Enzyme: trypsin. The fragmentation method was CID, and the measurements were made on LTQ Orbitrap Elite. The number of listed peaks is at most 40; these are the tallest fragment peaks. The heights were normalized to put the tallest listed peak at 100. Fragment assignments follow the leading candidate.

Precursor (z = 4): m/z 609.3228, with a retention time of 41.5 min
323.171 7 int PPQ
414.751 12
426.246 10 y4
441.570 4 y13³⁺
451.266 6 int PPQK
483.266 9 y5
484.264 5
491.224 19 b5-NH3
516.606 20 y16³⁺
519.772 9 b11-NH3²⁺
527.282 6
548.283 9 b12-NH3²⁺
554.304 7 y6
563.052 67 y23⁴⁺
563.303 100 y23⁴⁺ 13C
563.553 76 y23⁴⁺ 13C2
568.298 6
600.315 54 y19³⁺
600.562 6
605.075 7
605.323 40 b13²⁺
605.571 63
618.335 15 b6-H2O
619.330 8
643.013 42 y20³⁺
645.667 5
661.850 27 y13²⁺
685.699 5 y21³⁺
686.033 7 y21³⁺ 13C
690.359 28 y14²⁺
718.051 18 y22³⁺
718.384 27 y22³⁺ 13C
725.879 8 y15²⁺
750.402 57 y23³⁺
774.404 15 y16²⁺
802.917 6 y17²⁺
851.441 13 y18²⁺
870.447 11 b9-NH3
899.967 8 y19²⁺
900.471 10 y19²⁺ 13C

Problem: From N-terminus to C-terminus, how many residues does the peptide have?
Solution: A total of 25 residues.

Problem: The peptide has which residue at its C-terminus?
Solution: Arginine, i.e. R.

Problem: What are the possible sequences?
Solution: QGPPQKPPGPAGPTRQASQAGPGPR - 99%